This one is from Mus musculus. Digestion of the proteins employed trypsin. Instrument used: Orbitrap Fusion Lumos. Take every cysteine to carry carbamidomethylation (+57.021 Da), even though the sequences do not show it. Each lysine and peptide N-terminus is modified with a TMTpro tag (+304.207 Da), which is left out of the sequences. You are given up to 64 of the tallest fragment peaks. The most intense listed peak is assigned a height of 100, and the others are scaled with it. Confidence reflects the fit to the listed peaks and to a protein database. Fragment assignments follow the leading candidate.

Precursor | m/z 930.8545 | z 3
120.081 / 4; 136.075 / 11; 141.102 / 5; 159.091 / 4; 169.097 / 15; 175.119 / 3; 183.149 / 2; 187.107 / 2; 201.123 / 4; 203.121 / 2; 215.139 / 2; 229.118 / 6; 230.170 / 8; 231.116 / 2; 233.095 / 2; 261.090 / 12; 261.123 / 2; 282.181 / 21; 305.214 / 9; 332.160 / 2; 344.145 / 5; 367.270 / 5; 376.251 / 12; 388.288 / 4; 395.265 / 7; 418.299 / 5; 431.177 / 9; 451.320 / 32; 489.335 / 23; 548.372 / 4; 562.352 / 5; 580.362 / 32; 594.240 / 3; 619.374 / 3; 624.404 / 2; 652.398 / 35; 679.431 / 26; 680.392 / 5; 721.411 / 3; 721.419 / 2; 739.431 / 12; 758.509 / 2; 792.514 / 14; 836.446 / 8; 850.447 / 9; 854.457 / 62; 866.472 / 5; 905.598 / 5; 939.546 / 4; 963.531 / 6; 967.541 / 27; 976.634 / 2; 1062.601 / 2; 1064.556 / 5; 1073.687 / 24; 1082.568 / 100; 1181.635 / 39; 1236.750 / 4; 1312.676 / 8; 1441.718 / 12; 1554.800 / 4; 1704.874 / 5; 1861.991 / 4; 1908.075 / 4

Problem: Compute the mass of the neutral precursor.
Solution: Using (m/z − 1.00728) × 3, the mass is 2789.542 Da.

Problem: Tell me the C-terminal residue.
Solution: K, that is, lysine.

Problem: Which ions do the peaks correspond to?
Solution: {"136.08": "immonium Y", "141.10": "int. PA-CO", "169.10": "int. PA", "201.12": "int. DI-CO", "203.12": "int. VM-CO", "229.12": "int. DI", "231.12": "int. VM", "233.10": "int. ME-CO", "261.09": "int. ME", "261.12": "int. YP", "282.18": "int. PAL", "305.21": "tag ion", "332.16": "int. YPA", "344.15": "int. DID", "376.25": "b1+", "395.27": "int. PALL", "431.18": "int. SDID", "451.32": "y1+", "489.34": "b2+", "562.35": "y2-H2O+", "580.36": "y2+", "624.40": "a3+", "652.40": "b3+", "679.43": "y3+", "721.42": "b4-H2O+", "739.43": "b4+", "792.51": "y4+", "836.45": "b5-H2O+", "854.46": "b5+", "905.60": "y5+", "939.55": "a6+", "967.54": "b6+", "976.63": "y6+", "1064.56": "b7-H2O+", "1073.69": "y7+", "1082.57": "b7+", "1181.64": "b8+", "1236.75": "y8+", "1312.68": "b9+", "1441.72": "b10+", "1554.80": "b11+"}

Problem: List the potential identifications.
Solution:
1. ALYSDIDVMELYPALLVEK (99%)

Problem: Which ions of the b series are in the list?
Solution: b1, b2, b3, b4, b5, b6, b7, b8, b9, b10 and b11.

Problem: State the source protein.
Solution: Prostaglandin G/H synthase 2 (Ptgs2, Q05769), residues 479 to 497.

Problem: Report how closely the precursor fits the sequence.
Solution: Calculated m/z 930.8547 implies an error of -0.2 ppm.